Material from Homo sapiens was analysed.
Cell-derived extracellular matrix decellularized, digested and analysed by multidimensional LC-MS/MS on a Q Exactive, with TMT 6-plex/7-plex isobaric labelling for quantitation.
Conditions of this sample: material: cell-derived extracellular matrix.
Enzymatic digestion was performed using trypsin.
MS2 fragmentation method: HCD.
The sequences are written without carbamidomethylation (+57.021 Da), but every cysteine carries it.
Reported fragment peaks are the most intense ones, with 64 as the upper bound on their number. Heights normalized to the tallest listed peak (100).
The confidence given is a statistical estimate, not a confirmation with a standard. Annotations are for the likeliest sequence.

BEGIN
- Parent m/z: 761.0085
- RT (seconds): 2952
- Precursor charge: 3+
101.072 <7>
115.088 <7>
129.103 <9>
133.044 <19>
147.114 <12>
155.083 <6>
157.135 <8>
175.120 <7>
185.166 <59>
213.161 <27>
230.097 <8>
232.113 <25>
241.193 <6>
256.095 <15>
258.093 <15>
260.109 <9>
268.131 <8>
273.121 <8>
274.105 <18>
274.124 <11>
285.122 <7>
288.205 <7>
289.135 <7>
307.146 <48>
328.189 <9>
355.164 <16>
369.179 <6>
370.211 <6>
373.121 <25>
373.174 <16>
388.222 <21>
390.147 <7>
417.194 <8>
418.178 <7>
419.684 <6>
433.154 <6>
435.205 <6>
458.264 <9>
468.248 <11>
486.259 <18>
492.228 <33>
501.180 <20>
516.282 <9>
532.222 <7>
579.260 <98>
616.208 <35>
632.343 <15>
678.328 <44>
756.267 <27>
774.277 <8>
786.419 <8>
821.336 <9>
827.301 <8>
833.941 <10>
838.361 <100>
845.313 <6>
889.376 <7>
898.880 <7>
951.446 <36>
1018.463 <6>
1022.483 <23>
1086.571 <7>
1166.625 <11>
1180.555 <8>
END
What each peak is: {"147.114": "y1", "307.146": "y2", "435.205": "y3", "492.228": "y4", "579.260": "y5", "678.328": "y6", "838.361": "y7", "419.684": "y7(2+)", "951.446": "y8", "1022.483": "y9", "1180.555": "y11", "213.161": "b2", "328.189": "b3", "486.259": "b5", "129.103": "y1-18", "289.135": "y2-18", "417.194": "y3-18", "418.178": "y3-17", "821.336": "y7-17", "889.376": "y16-18(2+)", "468.248": "b5-18", "185.166": "a2", "458.264": "a5", "230.097": "int(PC-28)", "232.113": "int(CV-28)", "256.095": "int(DGT-18)", "258.093": "int(PC)", "260.109": "int(CV)", "273.121": "int(SGQ)", "274.105": "int(DGT)", "274.124": "int(IC)", "373.121": "int(PCD)", "433.154": "int(SGQC)", "501.180": "int(PCDQ)", "616.208": "int(PCDQN(deam))", "101.072": "imm(Q)", "133.044": "imm(C(cam))"}
Proposed sequence: VIDGTPCDQN(deam)GTAICVSGQCK
Confidence: 85%
Other possibilities: VIDGTPCDQ(deam)NGTAICVSGQCK 10%
Positional isomers that this scan does not fully resolve.
Elemental formula: C90H149N27O36S3 | Calculated mass: 2279.9821 Da | Error: +9.5 ppm | From protein: Thrombospondin type-1 domain-containing protein 4 (THSD4, Q6ZMP0) | Position in protein: 364-384